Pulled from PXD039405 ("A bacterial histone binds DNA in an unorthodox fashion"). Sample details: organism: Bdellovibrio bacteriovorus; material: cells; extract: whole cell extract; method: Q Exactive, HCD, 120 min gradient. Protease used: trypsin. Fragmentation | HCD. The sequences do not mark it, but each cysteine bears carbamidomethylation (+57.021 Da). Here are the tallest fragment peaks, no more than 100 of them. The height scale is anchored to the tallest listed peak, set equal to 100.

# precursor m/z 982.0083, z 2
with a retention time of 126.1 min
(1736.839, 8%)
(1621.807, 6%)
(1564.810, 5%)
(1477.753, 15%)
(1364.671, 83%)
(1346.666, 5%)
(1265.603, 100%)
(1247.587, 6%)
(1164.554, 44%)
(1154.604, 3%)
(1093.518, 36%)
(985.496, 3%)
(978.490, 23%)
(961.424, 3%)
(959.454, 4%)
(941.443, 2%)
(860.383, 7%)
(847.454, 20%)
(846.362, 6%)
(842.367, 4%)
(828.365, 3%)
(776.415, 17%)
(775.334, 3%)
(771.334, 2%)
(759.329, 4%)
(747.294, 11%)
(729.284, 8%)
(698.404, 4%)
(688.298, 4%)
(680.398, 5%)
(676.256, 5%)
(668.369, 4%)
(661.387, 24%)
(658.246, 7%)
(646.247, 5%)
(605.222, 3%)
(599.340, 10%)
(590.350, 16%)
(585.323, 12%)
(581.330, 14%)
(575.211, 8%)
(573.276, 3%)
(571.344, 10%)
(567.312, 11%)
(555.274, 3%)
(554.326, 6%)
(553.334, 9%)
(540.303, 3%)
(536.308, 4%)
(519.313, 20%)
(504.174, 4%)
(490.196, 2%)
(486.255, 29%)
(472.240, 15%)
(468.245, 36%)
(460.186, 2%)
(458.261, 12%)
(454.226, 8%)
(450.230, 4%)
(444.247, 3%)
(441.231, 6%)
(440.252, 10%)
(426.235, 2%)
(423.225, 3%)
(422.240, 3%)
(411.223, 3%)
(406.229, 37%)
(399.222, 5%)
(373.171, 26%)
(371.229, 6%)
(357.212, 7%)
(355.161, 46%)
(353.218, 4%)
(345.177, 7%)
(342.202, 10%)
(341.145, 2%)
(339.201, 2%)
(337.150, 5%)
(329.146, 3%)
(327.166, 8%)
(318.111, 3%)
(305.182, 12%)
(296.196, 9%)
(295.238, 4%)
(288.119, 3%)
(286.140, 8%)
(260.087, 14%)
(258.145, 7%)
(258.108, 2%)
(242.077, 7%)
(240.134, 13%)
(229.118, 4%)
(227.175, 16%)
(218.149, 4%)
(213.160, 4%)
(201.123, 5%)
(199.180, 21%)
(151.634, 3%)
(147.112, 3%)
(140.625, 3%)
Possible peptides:
1) ILDGSIVTADMADAAITSAK | near certain
PTMs: none
Formula: C83H143N21O31S
Calculated monoisotopic mass: 1961.9980 Da
Error: +2.1 ppm
Protein match: Cell wall surface anchor family protein (Bd2872, Q6MJA9)
Position in protein: 352-371
Observed mass: 1962.002 Da
Residues whose order the peaks leave open: none
Assignments:
1265.603	y13
1364.671	y14
1164.554	y12
406.229	y4
1093.518	y11
468.245	b5-H2O
486.255	b5
373.171	int(LDGS)
661.387	y7
978.490	y10
199.180	a2
519.313	y5
847.454	y9
776.415	y8
227.175	b2
590.350	y6
1477.753	y15
581.330	b6-H2O
260.087	int(DGS)
240.134	int(GSI-H2O)
305.182	y3
458.261	a5
599.340	b6
342.202	b3
571.344	a6
1736.839	y18
286.140	int(LDG)
258.145	int(GSI)
242.077	int(DGS-H2O)
357.212	int(GSIV)
1247.587	y13-H2O
371.229	a4
1621.807	y17
1346.666	y14-H2O
201.123	y2-NH3
399.222	b4
680.398	b7-H2O
213.160	int(IV)
218.149	y2
698.404	b7
229.118	int(LD)
288.119	int(TAD)
147.112	y1
329.146	int(ADAA)
318.111	int(ADM)
258.108	int(ADA)